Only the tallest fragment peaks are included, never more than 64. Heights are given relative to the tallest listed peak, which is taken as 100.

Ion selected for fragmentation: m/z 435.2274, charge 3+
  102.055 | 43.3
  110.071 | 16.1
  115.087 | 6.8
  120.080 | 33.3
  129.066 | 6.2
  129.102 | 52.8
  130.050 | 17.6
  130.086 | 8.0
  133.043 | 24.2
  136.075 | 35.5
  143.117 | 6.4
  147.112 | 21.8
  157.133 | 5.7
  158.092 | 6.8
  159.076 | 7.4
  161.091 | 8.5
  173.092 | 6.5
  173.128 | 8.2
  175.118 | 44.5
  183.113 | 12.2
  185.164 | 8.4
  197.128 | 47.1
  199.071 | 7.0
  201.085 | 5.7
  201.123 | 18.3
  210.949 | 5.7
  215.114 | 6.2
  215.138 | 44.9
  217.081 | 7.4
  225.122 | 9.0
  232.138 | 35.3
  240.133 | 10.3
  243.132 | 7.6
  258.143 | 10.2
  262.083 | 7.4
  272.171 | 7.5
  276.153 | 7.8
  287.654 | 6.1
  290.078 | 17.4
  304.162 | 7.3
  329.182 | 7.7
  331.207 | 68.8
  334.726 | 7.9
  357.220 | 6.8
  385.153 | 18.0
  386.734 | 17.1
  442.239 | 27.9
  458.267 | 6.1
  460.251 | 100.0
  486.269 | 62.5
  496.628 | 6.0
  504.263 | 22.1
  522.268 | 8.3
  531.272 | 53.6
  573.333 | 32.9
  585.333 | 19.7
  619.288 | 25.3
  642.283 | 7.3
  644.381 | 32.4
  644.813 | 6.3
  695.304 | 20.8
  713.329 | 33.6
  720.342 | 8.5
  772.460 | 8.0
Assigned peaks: 102.055 is a1; 133.043 is Imm-C(cam); 158.092 is y1-NH3; 175.118 is y1; 215.114 is y2-NH3; 215.138 is a2; 225.122 is b2-H2O; 232.138 is y2; 240.133 is internal-EK-H2O; 243.132 is b2; 258.143 is internal-EK; 262.083 is internal-C[+57.0215]E-CO; 290.078 is internal-C[+57.0215]E; 329.182 is internal-EKA; 331.207 is y3; 385.153 is b3-H2O; 386.734 is y7(2+); 442.239 is y4-H2O; 460.251 is y4; 522.268 is y9-H2O(2+); 531.272 is y9(2+); 573.333 is y5; 642.283 is b5-H2O; 644.381 is y6; 713.329 is b6-H2O; 772.460 is y7
Likeliest peptide: ELC[+57.0215]EKAIEVGR
Estimated confidence: secure, 99%
Modifications: carbamidomethylation on C3
Formula: C54H94N16O19S
Calculated monoisotopic mass: 1302.6602 Da
Share of listed intensity explained: 54%
Bonds covered: 8 of 10
Protein match: Stress-induced-phosphoprotein 1 (STIP1, P31948)
Species: Homo sapiens

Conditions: The sample was prepared from Homo sapiens. Conditions of this sample: material: colorectal tissue, microdissected cells (FFPE); clinical group: cancer. The proteins had been digested by trypsin. Ions fragmented via HCD.